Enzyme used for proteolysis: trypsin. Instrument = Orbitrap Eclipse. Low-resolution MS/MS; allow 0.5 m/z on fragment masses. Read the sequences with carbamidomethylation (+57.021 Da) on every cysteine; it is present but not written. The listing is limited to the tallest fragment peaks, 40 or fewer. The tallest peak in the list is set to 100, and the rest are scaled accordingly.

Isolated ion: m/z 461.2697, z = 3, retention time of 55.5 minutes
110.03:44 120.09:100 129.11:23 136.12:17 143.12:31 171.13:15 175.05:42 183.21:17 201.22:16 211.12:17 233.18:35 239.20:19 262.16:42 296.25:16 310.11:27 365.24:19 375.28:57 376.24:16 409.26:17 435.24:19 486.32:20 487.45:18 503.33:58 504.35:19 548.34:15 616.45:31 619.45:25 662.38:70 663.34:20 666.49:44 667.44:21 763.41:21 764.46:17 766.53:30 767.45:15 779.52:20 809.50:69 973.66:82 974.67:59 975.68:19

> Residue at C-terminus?
R = arginine.

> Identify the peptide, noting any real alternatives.
VATHPLFLQLSR
Confidence: very strong, 99%

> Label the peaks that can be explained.
immonium H at 110.03 | immonium F at 120.09 | a(2) at 143.12 | b(2) at 171.13 | y(1) at 175.05 | y(2) at 262.16 | b(6)^2 at 310.11 | y(3) at 375.28 | y(3) 13C at 376.24 | b(4) at 409.26 | y(4)-17 at 486.32 | y(4) at 503.33 | y(5) at 616.45 | b(6) at 619.45 | y(6) at 763.41 | b(7) at 766.53 | b(7) 13C at 767.45 | y(8) at 973.66 | y(8) 13C at 974.67